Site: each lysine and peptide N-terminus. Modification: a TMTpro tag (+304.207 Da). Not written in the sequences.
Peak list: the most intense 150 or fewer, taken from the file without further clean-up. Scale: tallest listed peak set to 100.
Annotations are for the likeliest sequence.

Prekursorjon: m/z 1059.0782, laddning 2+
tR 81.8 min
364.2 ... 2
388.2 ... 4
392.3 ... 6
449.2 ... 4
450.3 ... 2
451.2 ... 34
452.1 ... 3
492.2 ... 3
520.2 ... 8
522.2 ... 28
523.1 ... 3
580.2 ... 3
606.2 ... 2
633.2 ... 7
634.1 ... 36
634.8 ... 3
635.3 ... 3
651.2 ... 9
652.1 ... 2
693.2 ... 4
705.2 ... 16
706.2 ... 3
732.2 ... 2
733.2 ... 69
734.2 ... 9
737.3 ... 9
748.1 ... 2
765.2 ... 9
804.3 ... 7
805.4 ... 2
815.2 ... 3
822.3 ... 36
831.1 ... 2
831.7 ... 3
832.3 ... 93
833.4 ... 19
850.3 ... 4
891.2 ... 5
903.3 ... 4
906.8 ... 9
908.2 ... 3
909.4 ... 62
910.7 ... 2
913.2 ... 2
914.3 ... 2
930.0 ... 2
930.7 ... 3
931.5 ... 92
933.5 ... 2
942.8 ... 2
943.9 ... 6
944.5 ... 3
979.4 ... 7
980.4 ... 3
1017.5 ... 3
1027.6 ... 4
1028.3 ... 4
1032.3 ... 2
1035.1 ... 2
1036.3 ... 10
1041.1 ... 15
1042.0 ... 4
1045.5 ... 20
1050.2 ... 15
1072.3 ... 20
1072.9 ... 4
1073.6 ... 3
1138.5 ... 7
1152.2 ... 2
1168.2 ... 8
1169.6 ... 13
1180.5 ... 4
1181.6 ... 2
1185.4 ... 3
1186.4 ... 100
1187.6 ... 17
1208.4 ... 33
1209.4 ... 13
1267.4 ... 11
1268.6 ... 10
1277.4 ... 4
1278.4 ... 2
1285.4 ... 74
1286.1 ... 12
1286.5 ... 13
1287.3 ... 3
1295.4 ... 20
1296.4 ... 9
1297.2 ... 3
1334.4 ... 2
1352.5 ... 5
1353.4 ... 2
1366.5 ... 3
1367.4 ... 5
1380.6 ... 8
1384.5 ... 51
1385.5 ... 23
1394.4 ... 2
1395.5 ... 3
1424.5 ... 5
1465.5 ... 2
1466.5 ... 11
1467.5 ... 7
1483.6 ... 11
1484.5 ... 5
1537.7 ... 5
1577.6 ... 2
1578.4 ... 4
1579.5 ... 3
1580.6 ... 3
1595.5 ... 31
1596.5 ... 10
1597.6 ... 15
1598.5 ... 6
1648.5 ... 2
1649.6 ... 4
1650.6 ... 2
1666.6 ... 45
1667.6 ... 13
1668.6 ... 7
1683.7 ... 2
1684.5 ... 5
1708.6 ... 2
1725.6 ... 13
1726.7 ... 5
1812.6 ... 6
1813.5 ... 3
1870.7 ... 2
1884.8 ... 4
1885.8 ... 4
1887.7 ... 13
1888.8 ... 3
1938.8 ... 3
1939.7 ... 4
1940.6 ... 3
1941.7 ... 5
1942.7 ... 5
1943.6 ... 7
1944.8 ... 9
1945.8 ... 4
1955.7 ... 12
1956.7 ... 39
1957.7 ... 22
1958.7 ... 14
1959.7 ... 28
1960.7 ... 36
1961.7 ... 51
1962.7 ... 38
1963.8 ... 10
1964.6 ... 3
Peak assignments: 451.2 is y1 +K | 522.2 is y2 +A | 651.2 is y3 +E | 765.2 is y4 +N | 822.3 is y5 +G | 909.4 is y6 +S | 1072.3 is y7 +Y | 1186.4 is y8 +N | 1285.4 is y9 +V | 1384.5 is y10 +V | 1483.6 is y11 +V | 1597.6 is y12 +N | 1725.6 is y14 +GA | 449.2 is b2 +SG | 520.2 is b3 +A | 634.1 is b4 +N | 733.2 is b5 +V | 832.3 is b6 +V | 931.5 is b7 +V | 1045.5 is b8 +N | 1208.4 is b9 +Y | 1295.4 is b10 +S | 1352.5 is b11 +G | 1466.5 is b12 +N | 1595.5 is b13 +E | 1666.6 is b14 +A | 633.2 is y3-H2O | 1366.5 is y10-H2O | 1580.6 is y12-NH3 | 815.2 is b6-NH3 | 1028.3 is b8-NH3 | 1277.4 is b10-H2O | 1334.4 is b11-H2O | 1577.6 is b13-H2O | 1648.5 is b14-H2O | 1649.6 is b14-NH3 | 492.2 is a3 | 705.2 is a5 | 1180.5 is a9 | 1267.4 is y9-H2O or a10 | 1050.2 is p-H2O++ | 452.1 is y1 isotope | 523.1 is y2 isotope | 652.1 is y3 isotope | 734.2 is b5 isotope | 833.4 is b6 isotope | 1187.6 is y8 isotope | 1209.4 is b9 isotope | 1296.4 is b10 isotope | 1353.4 is b11 isotope | 1385.5 is y10 isotope | 1467.5 is b12 isotope | 1484.5 is y11 isotope | 1596.5 is b13 isotope | 1598.5 is y12 isotope | 1667.6 is b14 isotope | 1726.7 is y14 isotope
Interpretation: SGANVVVNYSGNEAK (confidence 99%)
Modifications: only the fixed ones; Chemical formula: C79[13C]14H151N21[15N]4O30; Calculated monoisotopic mass: 2116.1410 Da; Precursor error: +0.4 ppm; Share of listed intensity explained: 65%; Backbone bonds with an ion: 14 of 14; Neutral mass: 2116.142 Da; Order not shown by the fragments: none

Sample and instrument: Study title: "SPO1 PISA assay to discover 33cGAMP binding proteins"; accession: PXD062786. Sample source (organism): Bacillus phage SPO1. Sample conditions: material: phage-infected cell lysate; extract: soluble protein after heat treatment (PISA); multiplexed conditions: buffer control, 3′3′-cGAMP 200 µM, 3′3′-cGG 200 µM; heat gradient 48–58 °C. Digested with trypsin. The fragmentation method was CID, and the measurements were made on Orbitrap Eclipse. Low-resolution MS/MS; allow 0.5 m/z on fragment masses.